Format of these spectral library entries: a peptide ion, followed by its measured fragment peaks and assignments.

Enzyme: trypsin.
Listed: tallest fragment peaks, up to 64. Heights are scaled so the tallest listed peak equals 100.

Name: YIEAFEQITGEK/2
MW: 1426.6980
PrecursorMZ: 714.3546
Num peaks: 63
110.071 1
120.081 10 F immonium
129.101 29 y1-H2O+
136.075 72 Y immonium
147.108 7
156.145 5
159.080 1
169.111 2
174.159 15
183.099 2
185.162 6
187.090 2
191.118 1 internal AF-CO
201.095 5
205.239 3
213.160 4
215.139 4 internal IT
219.112 1 internal AF
235.119 1
240.113 1
243.132 5 internal IE
249.160 100 a2+
258.122 4
277.149 30
281.197 1
314.172 3 internal IEA
333.174 10 y3+
348.155 4 internal EAF
406.197 11 b3+
434.225 24 y4+
459.188 3
529.276 1
547.310 12 y5+
587.240 2
605.250 4
625.329 2
643.347 10
658.340 6 y6-NH3+
675.368 13 y6+
690.341 2
718.342 4
786.398 5 y7-H2O+
800.459 5
804.409 23 y7+
819.392 2
850.414 2
876.413 2
913.541 2
951.479 35 y8+
979.438 2
1022.515 39 y9+
1133.545 15 y10-H2O+
1143.596 3
1151.559 80 y10+
1199.648 4
1214.639 10
1245.615 3
1264.641 6 y11+
1290.617 2
1337.636 6
1355.658 5
1372.654 3
1408.685 2
Probability correct: 0.99

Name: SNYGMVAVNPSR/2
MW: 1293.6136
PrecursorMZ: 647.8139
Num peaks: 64
104.053 10 M immonium
115.063 8
120.080 17
129.100 40
136.076 29 Y immonium
147.108 14
157.067 9
167.054 5
171.099 8
175.118 11 y1+
183.118 6
185.081 14
187.122 10
199.165 16
201.144 5
202.083 53 b2+
204.133 20
215.139 5
217.095 6
219.132 7
219.135 15
221.092 5 internal YG
227.171 24
240.104 6
242.156 6
244.139 6 y2-H2O+
250.120 4
275.171 32
285.208 5
314.171 5
320.125 5
332.154 8
342.174 11 y3-NH3+
352.133 5 internal YGM
359.206 18 y3+
363.136 6
365.145 6 b3+
374.244 22
377.145 6
389.218 6
405.143 16 b4-NH3+
422.230 66
445.282 7
456.222 8 y4-NH3+
460.182 6
473.248 25 y4+
477.211 7
572.317 30 y5+
643.352 96 y6+
665.292 6
700.364 6
742.421 90 y7+
764.365 8
829.397 4
873.462 34 y8+
893.401 5
900.438 4
930.483 100 y9+
964.445 5
1015.470 11 b10-H2O+
1047.463 6
1079.470 7
1093.547 36 y10+
1276.632 5
Probability correct: 0.99

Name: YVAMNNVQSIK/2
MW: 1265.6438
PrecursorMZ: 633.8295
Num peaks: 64
104.053 4 M immonium
110.071 13
115.069 5
120.079 9
127.086 9
129.100 42
130.075 10
136.075 98 Y immonium
147.107 18
159.094 5
169.105 6
171.112 9 internal VA
175.107 17
183.118 4
187.107 5
199.154 8
201.121 12 internal SI
201.142 7
203.103 7
217.097 4
229.099 6
235.144 100 a2+
242.174 6
244.123 8
246.136 4
252.134 11
261.161 5
263.138 36 b2+
270.146 3
285.212 6
300.156 3
334.176 13 b3+
339.164 3
347.229 10 y3+
347.313 10
391.167 10
408.188 7
431.167 4
458.259 7 y4-NH3+
475.288 13 y4+
478.220 4
503.262 7
513.214 3
521.273 5
530.239 8
574.361 7 y5+
598.319 4
616.346 6
621.302 4
688.401 10 y6+
705.343 5
712.360 3
745.349 3
785.419 5 y7-NH3+
802.442 32 y7+
840.414 4
933.483 23 y8+
953.477 3
968.490 4
987.504 7
1004.520 84 y9+
1030.597 5
1039.451 4
1103.606 7
Probability correct: 0.99

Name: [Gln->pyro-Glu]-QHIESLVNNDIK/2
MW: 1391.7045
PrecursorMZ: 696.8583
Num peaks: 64
120.080 19
129.101 63 y1-H2O+
136.076 10
147.108 18
156.125 9
159.089 9
171.109 7
174.159 28
187.103 5
199.132 6
201.135 7
217.105 5
219.136 10
221.104 10 a2+
226.114 8
242.179 9
244.129 8
249.099 53 b2+
260.196 8 y2+
270.170 6
286.134 7
323.173 5
362.183 17 b3+
398.227 8
428.214 16
491.226 16 b4+
542.264 8
560.247 10 b5-H2O+
573.295 6
578.261 12 b5+
603.310 15 y5+
660.324 6
661.315 8
673.333 16 b6-H2O+
678.326 10
689.328 7
702.379 15 y6+
759.341 8
780.425 9
801.397 8
815.465 10 y7+
862.413 7
902.494 25 y8+
969.468 18
1013.523 7 y9-H2O+
1031.541 34 y9+
1104.541 5
1115.532 6
1171.574 6
1216.607 5
1219.616 8
1234.623 8
1243.626 10
1262.615 11
1291.625 8
1325.653 7
1335.649 6
1353.639 9
1363.687 8
1372.666 19
1389.677 60
1391.729 100
1510.737 11
1657.800 6
Probability correct: 0.99

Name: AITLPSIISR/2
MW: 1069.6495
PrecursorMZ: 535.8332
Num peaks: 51
110.071 1
120.081 4
129.102 5
136.076 1
147.112 2
149.045 3
157.133 25 a2+
167.055 1
169.118 1
175.118 3 y1+
183.149 1
185.128 19 b2+
187.142 7 internal IT-CO
197.128 2 internal IT-H2O
199.180 22 internal II-CO
204.134 3
207.112 1
215.138 4 internal IT
221.085 1
227.176 21 internal II
242.151 1
268.166 19 b3-H2O+
275.171 1
281.052 6
284.197 1
286.175 16 b3+
299.066 10
310.199 1
332.192 6
340.258 3
353.255 4
375.236 2 y3+
381.251 3 b4-H2O+
390.202 4
418.194 3
425.199 2
436.205 3
443.207 2
447.220 4
461.215 2
464.200 2
482.209 17
575.352 5 y5+
617.325 20
672.403 100 y6+
730.409 19
785.488 10 y7+
843.493 16
886.535 40 y8+
907.439 2
956.575 3
Probability correct: 0.99